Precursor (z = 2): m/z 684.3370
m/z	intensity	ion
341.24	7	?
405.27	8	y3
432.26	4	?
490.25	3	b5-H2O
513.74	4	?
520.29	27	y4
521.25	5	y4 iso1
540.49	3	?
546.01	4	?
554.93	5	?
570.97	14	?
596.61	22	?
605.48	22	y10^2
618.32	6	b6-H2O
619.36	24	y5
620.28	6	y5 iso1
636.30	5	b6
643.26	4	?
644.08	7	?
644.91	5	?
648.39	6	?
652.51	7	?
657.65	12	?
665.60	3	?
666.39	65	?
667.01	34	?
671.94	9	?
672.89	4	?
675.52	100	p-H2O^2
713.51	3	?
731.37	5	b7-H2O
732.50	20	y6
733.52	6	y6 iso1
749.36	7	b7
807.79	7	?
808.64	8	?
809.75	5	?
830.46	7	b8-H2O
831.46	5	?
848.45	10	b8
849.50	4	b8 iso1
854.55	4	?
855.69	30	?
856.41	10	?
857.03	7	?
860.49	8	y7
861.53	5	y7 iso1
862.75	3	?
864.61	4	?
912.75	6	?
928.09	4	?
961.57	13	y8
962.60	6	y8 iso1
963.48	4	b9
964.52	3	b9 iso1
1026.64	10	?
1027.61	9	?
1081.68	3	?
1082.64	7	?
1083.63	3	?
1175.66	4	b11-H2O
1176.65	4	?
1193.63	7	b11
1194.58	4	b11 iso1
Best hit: GTTM(ox)TQIVDMVR
Certainty: firm
Modifications: oxidation on M4
Calculated mass: 1366.6585 Da
Precursor error: +0.7 ppm
Bond coverage: 8 of 11
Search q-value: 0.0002
Protein: amidophosphoribosyltransferase (CHLRE_05g234638v5, A0A2K3DSL4)
Precursor neutral mass: 1366.659 Da

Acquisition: The material is from Chlamydomonas reinhardtii. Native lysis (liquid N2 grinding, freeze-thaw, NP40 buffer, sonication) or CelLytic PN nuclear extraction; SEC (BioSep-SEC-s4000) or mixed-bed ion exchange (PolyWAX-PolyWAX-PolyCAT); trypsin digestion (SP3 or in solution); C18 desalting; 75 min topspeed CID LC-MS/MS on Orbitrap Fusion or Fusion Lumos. The sample: run type: fraction series; strain: UTEX 2337 (cell wall-less); material: whole cells; extract: nuclear extract (CelLytic PN kit); method: size exclusion fractionation (BioSep-SEC-s4000), Orbitrap Fusion; fraction: 27. Digestion enzyme: trypsin. Fragment masses are of low resolution, good to about 0.5 m/z.